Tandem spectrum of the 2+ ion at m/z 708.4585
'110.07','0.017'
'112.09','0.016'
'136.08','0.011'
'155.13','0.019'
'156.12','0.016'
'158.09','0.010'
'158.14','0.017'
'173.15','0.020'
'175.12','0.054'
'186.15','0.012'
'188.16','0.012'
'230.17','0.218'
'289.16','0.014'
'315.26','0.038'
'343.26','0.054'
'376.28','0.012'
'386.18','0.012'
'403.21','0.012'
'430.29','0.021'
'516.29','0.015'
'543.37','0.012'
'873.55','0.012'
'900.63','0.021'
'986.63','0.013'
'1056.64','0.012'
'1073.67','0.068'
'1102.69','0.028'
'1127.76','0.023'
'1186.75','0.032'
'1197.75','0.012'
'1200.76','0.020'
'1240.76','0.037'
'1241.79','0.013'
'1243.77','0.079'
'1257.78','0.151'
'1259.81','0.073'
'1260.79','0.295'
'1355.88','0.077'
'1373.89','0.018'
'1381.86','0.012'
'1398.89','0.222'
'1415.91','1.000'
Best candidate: [TMT6plex]-LSLK[TMT6plex]LNGGR
Estimated probability: 90%
Mods: a TMT 6/10/11-plex tag on the N-terminus and a TMT 6/10/11-plex tag on K4
Precursor error: -0.1 ppm
Share of listed intensity explained: 58%
Organism: Homo sapiens
Annotation: R-NH3 immonium at 112.09, y1-NH3 at 158.09, y1 at 175.12, cleaved tag at 230.17, y3 at 289.16, a1 at 315.26, b1 at 343.26, y4-NH3 at 386.18, y4 at 403.21, b2 at 430.29, y5 at 516.29, b3 at 543.37, y6 at 873.55, b4 at 900.63, y7 at 986.63, y8-NH3 at 1056.64, y8 at 1073.67, b6 at 1127.76, b8 at 1241.79, p at 1415.91

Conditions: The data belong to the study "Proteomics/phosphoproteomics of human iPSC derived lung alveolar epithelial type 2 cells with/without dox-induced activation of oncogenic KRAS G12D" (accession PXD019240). The sample was taken from Homo sapiens. Experimental condition: strain: iPSC line with NKX2-1 GFP and SFTPC tdTomato reporters; material: iPSC-derived alveolar epithelial type 2 cells; genotype: doxycycline-inducible KRAS G12D in AAVS1; extract: whole proteome; tmt mix: doxycycline vs vehicle. The proteins underwent trypsin digestion. Instrument = Q Exactive HF-X. Multiply charged fragments may be listed at their singly charged m/z, since the data were charge-deconvoluted.